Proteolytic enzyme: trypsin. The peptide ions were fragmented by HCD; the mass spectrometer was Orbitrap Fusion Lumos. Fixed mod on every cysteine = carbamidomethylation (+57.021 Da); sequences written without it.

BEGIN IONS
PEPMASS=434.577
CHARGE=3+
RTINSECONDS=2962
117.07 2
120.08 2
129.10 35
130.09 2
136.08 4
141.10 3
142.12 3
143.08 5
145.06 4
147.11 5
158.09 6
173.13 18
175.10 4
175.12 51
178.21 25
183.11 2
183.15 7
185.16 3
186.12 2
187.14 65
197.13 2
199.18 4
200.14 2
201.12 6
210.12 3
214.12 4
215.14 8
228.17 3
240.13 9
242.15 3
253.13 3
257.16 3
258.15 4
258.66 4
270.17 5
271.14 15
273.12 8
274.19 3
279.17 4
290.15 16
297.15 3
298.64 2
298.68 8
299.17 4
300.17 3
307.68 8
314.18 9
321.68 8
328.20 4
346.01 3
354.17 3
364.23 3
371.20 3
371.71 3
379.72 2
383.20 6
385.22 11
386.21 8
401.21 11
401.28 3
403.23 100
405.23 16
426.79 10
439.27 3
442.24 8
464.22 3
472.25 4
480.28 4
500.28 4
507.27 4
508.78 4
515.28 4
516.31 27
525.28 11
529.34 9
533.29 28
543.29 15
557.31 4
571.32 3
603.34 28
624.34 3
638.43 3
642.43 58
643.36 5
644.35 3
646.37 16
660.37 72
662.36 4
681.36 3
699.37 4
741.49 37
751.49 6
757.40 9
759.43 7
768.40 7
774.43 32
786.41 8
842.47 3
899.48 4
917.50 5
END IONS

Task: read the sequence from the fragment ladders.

Precursor (3+) at m/z 434.577: neutral mass 1300.709 Da.

Reading the y ions from the C-terminus, with water plus a proton (19.018) as the start:
y1 175.12: +156.10 = R
y2 290.15: +115.03 = D
y3 403.23: +113.08 = L/I
y4 516.31: +113.08 = L/I
y5 603.34: +87.03 = S
y6 660.37: +57.03 = G
y7 759.43: +99.06 = V
y9 917.50: +158.07 = maybe A + S, or G + T; order not shown
MH+ exceeds the last y ion by 384.22, corresponding to an open gap

b series, N-terminal end first, starting from the mass of a proton (1.007):
b2 143.08: +142.07 = maybe A + A
b? 385.22: +242.14 = maybe E + L/I, or K + N; order not shown
b? 442.24: +57.02 = G
b? 543.29: +101.05 = T
b? 699.37: +156.08 = maybe G + V; order not shown
b? 786.41: +87.04 = S
b? 899.48: +113.07 = L/I
The gap from the last b ion to the whole peptide (MH+, less water) is 384.23, which corresponds to an open gap

Together the steps give [gap 142.07][gap 242.14]GTVGSLLDR, with each open stretch written as its mass. Any L could be I.

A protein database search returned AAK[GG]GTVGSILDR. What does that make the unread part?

142.07 Da is AA, whose residues add up to 142.074.
242.14 Da is K[GG], whose residues add up to 242.138.
Whole peptide: calculated 1300.710 Da, measured 1300.709.

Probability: 0.99
Labelled peaks:
117.07 int GS-CO
143.08 b2
145.06 int GS
158.09 y1-NH3
173.13 int TV-CO
175.12 y1
183.11 int TV-H2O
201.12 int TV
240.13 int GTV-H2O
258.15 int GTV
258.66 y4++
273.12 y2-NH3
290.15 y2
300.17 int K[GG]G
314.18 int AK[GG]
321.68 b6++
371.20 int AK[GG]G
371.71 y7-NH3++
383.20 int K[GG]GT-H2O
385.22 b3
386.21 y3-NH3
401.21 int K[GG]GT
403.23 y3
442.24 b4
472.25 int AK[GG]GT
500.28 int K[GG]GTV
516.31 y4
525.28 b5-H2O
543.29 b5
571.32 y10-H2O++
603.34 y5
624.34 b6-H2O
660.37 y6
681.36 b7-H2O
699.37 b7
759.43 y7
768.40 b8-H2O
786.41 b8
842.47 y8-H2O
899.48 b9
917.50 y9